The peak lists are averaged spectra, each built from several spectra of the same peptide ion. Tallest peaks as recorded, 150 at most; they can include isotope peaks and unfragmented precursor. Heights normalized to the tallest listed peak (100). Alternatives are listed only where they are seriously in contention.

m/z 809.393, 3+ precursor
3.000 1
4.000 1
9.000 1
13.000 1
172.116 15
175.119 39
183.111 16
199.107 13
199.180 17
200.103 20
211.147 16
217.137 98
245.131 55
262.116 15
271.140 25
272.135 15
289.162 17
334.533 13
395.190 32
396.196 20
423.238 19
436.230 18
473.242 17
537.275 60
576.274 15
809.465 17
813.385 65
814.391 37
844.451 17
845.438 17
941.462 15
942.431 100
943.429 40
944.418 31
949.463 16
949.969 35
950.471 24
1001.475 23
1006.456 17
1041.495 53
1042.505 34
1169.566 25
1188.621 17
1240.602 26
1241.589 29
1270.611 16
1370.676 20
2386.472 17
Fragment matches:
  175.119 y_1
  200.103 internal AQ
  217.137 a_2
  245.131 b_2
  262.116 internal FN
  271.140 internal AAQ
  272.135 y_2-NH3
  289.162 y_2
  436.230 y_3
  473.242 b_4
  537.275 y_4
  576.274 y_9-H2O^2+
  813.385 y_6
  814.391 y_6 M+1
  942.431 y_7
  943.429 y_7 M+1
  944.418 y_7 M+2
  1041.495 y_8
  1042.505 y_8 M+1
  1169.566 y_9
  1240.602 y_10
  1241.589 y_10 M+1
Peptide call: MLLDKN[Deamidated]GNN[Deamidated]LAAQVEFETFNR
Confidence in the match: 0.50
Other contenders: MLLDKN[Deamidated]GN[Deamidated]NLAAQVEFETFNR, 0.40; MLLDKNGN[Deamidated]N[Deamidated]LAAQVEFETFNR, 0.10
From protein: RNA polymerase-associated protein RapA (rapA, P60240)
Protein positions: 843-863

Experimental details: Material from Escherichia coli was analysed. MS/MS fragmentation: HCD.